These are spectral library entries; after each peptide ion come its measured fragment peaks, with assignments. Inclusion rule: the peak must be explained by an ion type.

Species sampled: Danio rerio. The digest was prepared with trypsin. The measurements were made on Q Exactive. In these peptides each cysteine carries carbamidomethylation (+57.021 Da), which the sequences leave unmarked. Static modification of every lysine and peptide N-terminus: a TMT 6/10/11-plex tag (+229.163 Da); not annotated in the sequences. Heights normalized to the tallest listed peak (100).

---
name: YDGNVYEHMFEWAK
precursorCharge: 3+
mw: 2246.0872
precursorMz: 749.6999
ions:
  - mz: 102.056
    abundance: 14
    ann: "immonium E"
  - mz: 110.072
    abundance: 100
    ann: "immonium H"
  - mz: 136.076
    abundance: 43
    ann: "immonium Y"
  - mz: 230.171
    abundance: 48
    ann: "whole tag"
  - mz: 269.107
    abundance: 12
    ann: "internal HM"
  - mz: 376.276
    abundance: 54
    ann: "y1"
  - mz: 447.312
    abundance: 27
    ann: "y2"
  - mz: 508.260
    abundance: 13
    ann: "b2"
  - mz: 604.283
    abundance: 14
    ann: "b8²⁺"
  - mz: 633.393
    abundance: 43
    ann: "y3"
  - mz: 679.324
    abundance: 70
    ann: "b4"
  - mz: 778.396
    abundance: 60
    ann: "b5"
  - mz: 909.506
    abundance: 16
    ann: "y5"
  - mz: 941.456
    abundance: 31
    ann: "b6"
  - mz: 1040.535
    abundance: 12
    ann: "y6"
  - mz: 1042.503
    abundance: 12
    ann: "a7"
  - mz: 1070.504
    abundance: 56
    ann: "b7"
How sure: 99%